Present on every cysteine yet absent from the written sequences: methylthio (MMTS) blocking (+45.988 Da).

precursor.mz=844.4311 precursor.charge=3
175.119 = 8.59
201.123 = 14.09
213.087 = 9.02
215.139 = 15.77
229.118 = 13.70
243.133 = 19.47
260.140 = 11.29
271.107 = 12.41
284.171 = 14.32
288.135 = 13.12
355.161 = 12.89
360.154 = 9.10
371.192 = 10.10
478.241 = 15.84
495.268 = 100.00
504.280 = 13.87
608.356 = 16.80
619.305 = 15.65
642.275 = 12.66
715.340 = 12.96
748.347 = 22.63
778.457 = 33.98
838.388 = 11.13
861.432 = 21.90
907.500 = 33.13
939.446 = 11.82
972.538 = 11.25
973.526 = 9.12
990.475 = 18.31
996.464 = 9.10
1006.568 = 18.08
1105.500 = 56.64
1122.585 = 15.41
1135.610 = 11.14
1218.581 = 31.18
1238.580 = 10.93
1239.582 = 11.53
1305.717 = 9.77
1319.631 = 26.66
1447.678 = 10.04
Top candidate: WTPAGETEGPVTGLEVEGLIPNHK - 90%
Mods: none; Calculated monoisotopic mass: 2530.2704 Da; Error: +0.4 ppm; Share of listed intensity explained: 42%; Bond coverage: 9 of 23; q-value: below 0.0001; Organism: Diaphorina citri; Order not shown by the fragments: W1-T2, P3-T12, G13-L14, G18-L19, P21-N22, H23-K24
Fragment matches:
- a2, 260.140
- y2, 284.171
- b2, 288.135
- internal-PAGE, 355.161
- y4-17, 478.241
- y4, 495.268
- y5, 608.356
- y7, 778.457
- y8, 907.500
- y9, 1006.568
- y22^2, 1122.585
- y10, 1135.610
- y12, 1305.717
Another precursor seems to contribute: LEQTLDELEDSLER [z=2] - y1 175.119, b2 243.133, b3 371.192, y4 504.280, y5 619.305, y6 748.347, y7 861.432, y8 990.475, y9 1105.500, y10 1218.581, y11 1319.631

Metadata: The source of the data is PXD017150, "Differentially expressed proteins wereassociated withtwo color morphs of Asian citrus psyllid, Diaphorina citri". Origin (species): Diaphorina citri. Proteins were subjected to digestion with trypsin. Acquired on Q Exactive.